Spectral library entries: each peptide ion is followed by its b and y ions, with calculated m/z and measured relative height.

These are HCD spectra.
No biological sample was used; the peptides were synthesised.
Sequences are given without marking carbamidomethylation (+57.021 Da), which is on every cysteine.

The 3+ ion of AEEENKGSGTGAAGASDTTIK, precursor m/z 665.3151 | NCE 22
147.113 40 <y1>
201.087 259 <b2>
260.197 15 <y2>
330.130 62 <b3>
361.245 12 <y3>
368.198 8 <y7^2>
396.709 24 <y8^2>
432.227 165 <y9^2>
459.172 41 <b4>
462.292 29 <y4>
467.746 47 <y10^2>
496.256 60 <y11^2>
502.220 90 <b10^2>
530.731 225 <b11^2>
546.780 31 <y12^2>
566.249 604 <b12^2>
573.215 26 <b5>
575.291 22 <y13^2>
577.319 81 <y5>
601.768 543 <b13^2>
618.807 8 <y14^2>
630.279 205 <b14^2>
647.318 24 <y15^2>
664.351 336 <y6>
665.797 252 <b15^2>
701.310 22 <b6>
709.313 42 <b16^2>
711.365 16 <y16^2>
735.388 208 <y7>
758.332 12 <b7>
766.827 9 <b17^2>
768.387 54 <y17^2>
792.410 999 <y8>
817.350 10 <b18^2>
832.908 90 <y18^2>
845.364 28 <b8>
863.447 397 <y9>
867.874 7 <b19^2>
897.429 282 <y19^2>
902.385 26 <b9>
924.416 14 <b20^2>
934.484 54 <y10>
991.505 61 <y11>
1003.433 53 <b10>
1060.454 46 <b11>
1131.491 65 <b12>
1202.528 12 <b13>

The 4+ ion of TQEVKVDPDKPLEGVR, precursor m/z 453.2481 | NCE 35
175.119 77 <y1>
230.114 147 <b2>
274.187 5 <y2>
331.209 202 <y3>
335.698 238 <y6^2>
337.526 45 <y9^3>
343.198 79 <b6^2>
359.156 47 <b3>
399.745 112 <y7^2>
451.589 32 <y12^3>
457.259 23 <y8^2>
458.225 12 <b4>
460.251 261 <y4>
484.612 10 <y13^3>
505.785 434 <y9^2>
563.299 75 <y10^2>
573.336 229 <y5>
612.833 48 <y11^2>
670.388 999 <y6>
676.880 55 <y12^2>
726.414 12 <y13^2>
798.483 85 <y7>
913.510 56 <y8>
1010.563 45 <y9>
1125.590 12 <y10>

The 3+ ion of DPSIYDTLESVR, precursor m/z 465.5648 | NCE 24
175.119 97 <y1>
213.087 96 <b2>
300.119 60 <b3>
302.177 46 <y5^2>
352.701 26 <y6^2>
361.219 79 <y3>
413.203 60 <b4>
490.262 999 <y4>
576.266 120 <b5>
603.346 200 <y5>
691.293 223 <b6>
704.394 194 <y6>
792.341 378 <b7>
905.425 23 <b8>
982.484 21 <y8>

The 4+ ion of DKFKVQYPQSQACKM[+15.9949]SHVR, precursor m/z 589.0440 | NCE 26
175.119 100 <y1>
244.129 98 <b2>
391.198 52 <b3>
407.194 26 <y10^3>
411.246 28 <y3>
455.245 233 <b7^2>
467.223 46 <y7^2>
482.231 586 <y12^3>
498.278 52 <y4>
502.742 45 <y8^2>
503.771 50 <b8^2>
519.293 48 <b4>
536.585 110 <y13^3>
567.801 105 <b9^2>
610.287 379 <y10^2>
645.314 67 <y5>
654.993 110 <y16^3>
674.316 137 <y11^2>
704.016 622 <y17^3>
710.865 27 <b12^2>
722.843 999 <y12^2>
746.420 68 <b6>
804.375 164 <y13^2>
868.404 46 <y14^2>
909.483 137 <b7>
917.938 49 <y15^2>